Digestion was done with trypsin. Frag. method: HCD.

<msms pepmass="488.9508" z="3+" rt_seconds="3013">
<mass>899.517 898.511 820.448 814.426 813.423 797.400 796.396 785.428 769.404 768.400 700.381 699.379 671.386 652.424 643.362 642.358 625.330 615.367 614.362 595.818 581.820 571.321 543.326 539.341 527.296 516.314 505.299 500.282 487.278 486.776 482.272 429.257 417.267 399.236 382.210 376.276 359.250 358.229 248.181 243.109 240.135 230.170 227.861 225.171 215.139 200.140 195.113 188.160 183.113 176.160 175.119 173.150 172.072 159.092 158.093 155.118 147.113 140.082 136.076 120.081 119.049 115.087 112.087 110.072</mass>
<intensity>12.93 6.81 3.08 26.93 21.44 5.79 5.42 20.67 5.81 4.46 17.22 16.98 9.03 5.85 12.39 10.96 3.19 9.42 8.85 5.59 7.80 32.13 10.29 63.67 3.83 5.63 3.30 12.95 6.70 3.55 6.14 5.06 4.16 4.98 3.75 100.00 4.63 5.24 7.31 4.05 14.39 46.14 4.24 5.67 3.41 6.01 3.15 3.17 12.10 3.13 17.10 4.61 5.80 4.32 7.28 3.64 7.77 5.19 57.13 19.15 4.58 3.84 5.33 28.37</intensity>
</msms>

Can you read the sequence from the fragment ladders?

The precursor ion (m/z 488.9508, charge 3+) has a neutral mass of 1463.831 Da.

From the C-terminus, the y series, with water plus one proton (19.018) as its origin:
y1 376.276: +357.258 = K(+229.16)
y2 539.341: +163.065 = Y
y3 652.424: +113.083 = L/I
Beyond the last y ion, up to the whole peptide (MH+): 812.41 = a gap (residues unknown)

b series, N-terminal residue first, counted from a proton (1.007):
b 399.236: +398.229 = a gap (residues unknown)
b 500.282: +101.046 = T
b 571.321: +71.039 = A
b 642.358: +71.037 = A
b 699.379: +57.021 = G
b 813.423: +114.044 = N
Delta mass, final b ion to full peptide (MH+ minus water): 633.40 = a gap (residues unknown)

The steps fix [398.229 Da]TAAGNLYK[TMT6plex], where a mass stands for residues that they leave open. Mass does not tell L from I, so L stands for either.

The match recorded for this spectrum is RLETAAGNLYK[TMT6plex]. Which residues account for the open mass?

Gap 398.229 -> RLE (398.228)
Whole peptide: calculated 1463.830 Da, measured 1463.831.

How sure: near certain
What each peak is:
112.087  Imm-R-NH3
136.076  Imm-Y
172.072  int GN
230.170  cleaved tag
243.109  int AGN
359.250  y1-NH3
376.276  y1
382.210  b3-NH3
399.236  b3
482.272  b4-H2O
500.282  b4
539.341  y2
543.326  a5
571.321  b5
614.362  a6
625.330  b6-NH3
642.358  b6
652.424  y3
671.386  a7
699.379  b7
785.428  a8
796.396  b8-NH3
813.423  b8